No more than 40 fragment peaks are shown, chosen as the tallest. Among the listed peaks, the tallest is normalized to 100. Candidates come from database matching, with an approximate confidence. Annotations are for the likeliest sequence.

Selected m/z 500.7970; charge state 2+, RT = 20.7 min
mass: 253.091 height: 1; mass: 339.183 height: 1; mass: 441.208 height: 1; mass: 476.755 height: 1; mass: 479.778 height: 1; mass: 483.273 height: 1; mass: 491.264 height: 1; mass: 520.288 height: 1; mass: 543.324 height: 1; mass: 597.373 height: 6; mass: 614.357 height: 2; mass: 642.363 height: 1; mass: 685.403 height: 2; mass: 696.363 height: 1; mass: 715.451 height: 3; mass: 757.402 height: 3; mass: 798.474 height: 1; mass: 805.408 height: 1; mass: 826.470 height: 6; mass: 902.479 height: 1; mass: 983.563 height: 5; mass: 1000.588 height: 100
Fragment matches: [(715.451, "y7"), (642.363, "b6"), (826.470, "b8 +AL"), (597.373, "y6-NH3"), (441.208, "b4-NH3"), (696.363, "b7-NH3"), (614.357, "a6"), (1000.588, "parent")]
Candidate peptides:
1. RETALAALR 0.90
Calculated monoisotopic mass: 999.5825 Da
Explained intensity: 84%
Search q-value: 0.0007

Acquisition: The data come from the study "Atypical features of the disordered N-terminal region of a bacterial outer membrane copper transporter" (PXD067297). The sample under study is from Caulobacter vibrioides NA1000. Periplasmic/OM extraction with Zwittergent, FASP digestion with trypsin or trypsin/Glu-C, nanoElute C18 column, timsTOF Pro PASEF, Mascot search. The sample: strain: NA1000; medium: PYE. Peptides were produced with trypsin as the protease. Acquisition was done on timsTOF Pro.